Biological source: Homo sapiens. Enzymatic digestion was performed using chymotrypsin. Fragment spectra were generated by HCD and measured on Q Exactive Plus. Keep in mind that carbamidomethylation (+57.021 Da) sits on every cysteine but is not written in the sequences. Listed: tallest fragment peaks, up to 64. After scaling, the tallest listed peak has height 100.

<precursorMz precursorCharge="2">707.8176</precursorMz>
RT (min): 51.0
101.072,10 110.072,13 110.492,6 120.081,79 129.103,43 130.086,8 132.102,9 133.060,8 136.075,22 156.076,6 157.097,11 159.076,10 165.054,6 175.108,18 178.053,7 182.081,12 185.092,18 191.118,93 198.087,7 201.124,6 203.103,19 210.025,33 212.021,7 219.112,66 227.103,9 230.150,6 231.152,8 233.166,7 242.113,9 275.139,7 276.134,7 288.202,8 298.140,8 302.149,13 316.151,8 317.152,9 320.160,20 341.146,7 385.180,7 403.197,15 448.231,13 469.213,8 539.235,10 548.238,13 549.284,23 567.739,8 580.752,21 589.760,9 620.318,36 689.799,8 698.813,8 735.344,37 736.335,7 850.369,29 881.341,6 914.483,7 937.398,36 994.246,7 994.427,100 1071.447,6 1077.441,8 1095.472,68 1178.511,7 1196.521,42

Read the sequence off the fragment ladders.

Since the precursor at m/z 707.8176 has charge 2+, its neutral mass is 1413.621 Da.

The y series is read from the C-terminus and starts from water plus a proton (19.018):
y1 132.102: +113.084 = L/I
y2 288.202: +156.100 = R
y3 448.231: +160.029 = C(+57.02)
y4 549.284: +101.053 = T
y5 620.318: +71.034 = A
y6 735.344: +115.026 = D
y7 850.369: +115.025 = D
y8 937.398: +87.029 = S
y9 994.427: +57.029 = G
y10 1095.472: +101.045 = T
y11 1196.521: +101.049 = T
From the final y ion to the full peptide (MH+): 218.11 = possibly A + F (order not shown)

Starting from a proton (1.007), the b series reads from the N-terminus:
b2 219.112: +218.105 = possibly A + F (order not shown)
b3 320.160: +101.048 = T

What the steps support is [218.105 Da]TTGSDDATCRL; they leave the rest open. L stands for leucine or isoleucine, which have the same mass.

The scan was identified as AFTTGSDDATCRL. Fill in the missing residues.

The gap of 218.105 is AF, calculated 218.106.
Peptide mass: 1413.619 Da (calculated).

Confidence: firm
Ions assigned: 120.081 imm(F) | 132.102 y1 | 159.076 int(TG) | 175.108 int(TT-28) | 185.092 int(TT-18) | 191.118 a2 | 203.103 int(TT) | 219.112 b2 | 288.202 y2 | 302.149 b3-18 | 320.160 b3 | 403.197 b4-18 | 448.231 y3 | 539.235 y10-18^2+ | 548.238 y10^2+ | 549.284 y4 | 589.760 y11-18^2+ | 620.318 y5 | 698.813 p-18^2+ | 735.344 y6 | 850.369 y7 | 937.398 y8 | 994.427 y9 | 1095.472 y10 | 1178.511 y11-18 | 1196.521 y11